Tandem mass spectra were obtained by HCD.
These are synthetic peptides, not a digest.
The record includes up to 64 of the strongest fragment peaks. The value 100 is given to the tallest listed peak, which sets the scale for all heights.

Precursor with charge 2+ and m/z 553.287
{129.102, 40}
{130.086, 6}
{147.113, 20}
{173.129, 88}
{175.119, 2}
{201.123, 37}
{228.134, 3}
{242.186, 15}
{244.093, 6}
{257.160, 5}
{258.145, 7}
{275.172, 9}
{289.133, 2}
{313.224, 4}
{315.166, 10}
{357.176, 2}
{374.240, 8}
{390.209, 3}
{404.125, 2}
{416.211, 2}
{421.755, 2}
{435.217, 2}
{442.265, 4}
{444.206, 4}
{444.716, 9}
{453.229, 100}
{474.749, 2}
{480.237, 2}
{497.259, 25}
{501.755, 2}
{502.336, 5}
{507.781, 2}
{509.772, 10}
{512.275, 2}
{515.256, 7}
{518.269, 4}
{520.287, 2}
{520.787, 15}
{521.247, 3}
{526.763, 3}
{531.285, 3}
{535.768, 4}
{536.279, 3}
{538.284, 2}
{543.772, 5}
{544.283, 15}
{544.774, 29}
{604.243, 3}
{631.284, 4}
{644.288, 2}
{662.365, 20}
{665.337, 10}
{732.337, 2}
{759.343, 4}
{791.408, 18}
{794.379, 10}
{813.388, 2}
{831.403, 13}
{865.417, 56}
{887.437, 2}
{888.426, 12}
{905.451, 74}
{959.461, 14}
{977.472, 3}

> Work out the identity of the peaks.
147.113: y1 +K
275.172: y2 +Q
374.240: y3 +V
502.336: y4 +K
662.365: y5 +C(cam)
791.408: y6 +E
905.451: y7 +N
453.229: y7(2+)
509.772: y8(2+) +I
201.123: b2 +SI
315.166: b3 +N
444.206: b4 +E
604.243: b5 +C(cam)
732.337: b6 +K
831.403: b7 +V
959.461: b8 +Q
480.237: b8(2+)
129.102: y1-18
130.086: y1-17
257.160: y2-18
258.145: y2-17
887.437: y7-18
888.426: y7-17
444.716: y7-17(2+)
813.388: b7-18
173.129: a2
416.211: a4
544.283: prec-18(2+)
544.774: prec-17(2+)
228.134: internal IN
244.093: internal NE
289.133: internal C(cam)K
357.176: internal INE
404.125: internal NEC(cam)

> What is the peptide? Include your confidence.
- SINEC(cam)KVQK - 99%
Further peaks fit a co-eluting peptide: LKAEFQTNR (2+), giving y1 175.119, b2 242.186, b3 313.224, y3 390.209, b4 442.265, y4 518.269, y5 665.337, y6 794.379, y7 865.417